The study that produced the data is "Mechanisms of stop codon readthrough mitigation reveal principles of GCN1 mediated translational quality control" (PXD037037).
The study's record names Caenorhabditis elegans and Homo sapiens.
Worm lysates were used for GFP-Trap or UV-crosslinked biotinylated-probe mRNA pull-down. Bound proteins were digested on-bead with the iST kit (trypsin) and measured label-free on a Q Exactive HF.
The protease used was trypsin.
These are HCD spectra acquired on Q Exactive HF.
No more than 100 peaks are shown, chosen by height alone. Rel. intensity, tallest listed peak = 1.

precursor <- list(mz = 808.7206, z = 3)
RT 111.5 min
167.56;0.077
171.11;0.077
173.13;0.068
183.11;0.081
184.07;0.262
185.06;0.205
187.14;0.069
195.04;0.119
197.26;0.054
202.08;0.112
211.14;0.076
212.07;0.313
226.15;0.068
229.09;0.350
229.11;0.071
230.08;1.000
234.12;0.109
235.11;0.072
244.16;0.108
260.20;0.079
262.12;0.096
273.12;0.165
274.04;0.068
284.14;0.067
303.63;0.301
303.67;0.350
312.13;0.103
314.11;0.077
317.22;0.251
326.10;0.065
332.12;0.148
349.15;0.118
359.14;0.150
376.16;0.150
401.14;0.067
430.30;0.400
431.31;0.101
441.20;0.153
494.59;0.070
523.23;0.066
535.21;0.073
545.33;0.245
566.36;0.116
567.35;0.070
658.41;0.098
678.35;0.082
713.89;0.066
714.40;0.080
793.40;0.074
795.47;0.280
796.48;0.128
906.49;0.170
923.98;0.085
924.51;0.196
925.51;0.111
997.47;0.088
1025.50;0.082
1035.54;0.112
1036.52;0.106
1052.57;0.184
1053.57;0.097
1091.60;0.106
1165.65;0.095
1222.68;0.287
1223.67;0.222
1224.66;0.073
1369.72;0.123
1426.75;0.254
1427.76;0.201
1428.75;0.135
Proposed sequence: NNFSDTGNFGFGIQEHIDLGIK with an M+1 precursor, probable
Theoretical neutral mass: 2422.1553 Da
Explained intensity: 47%
Cleavages seen: 14 of 21
Precursor neutral mass: 2423.140 Da (M+1 peak)
Stretches of unproven order: S4-F9, I21-K22
Assigned peaks: b2-NH3 at 212.07 | b2 at 229.09 | y2 at 260.20 | internal GFG at 262.12 | internal TGN at 273.12 | y3 at 317.22 | internal NFS at 349.15 | b3-NH3 at 359.14 | b3 at 376.16 | y4 at 430.30 | y4 iso1 at 431.31 | y5 at 545.33 | y6 at 658.41 | y13 2+ at 713.89 | y7 at 795.47 | y8-H2O at 906.49 | y8 at 924.51 | y8 iso1 at 925.51 | y9-NH3 at 1035.54 | y9 at 1052.57 | y9 iso1 at 1053.57 | y10 at 1165.65 | y11 at 1222.68 | y12 at 1369.72 | y13 at 1426.75 | y13 iso1 at 1427.76 | y13 iso2 at 1428.75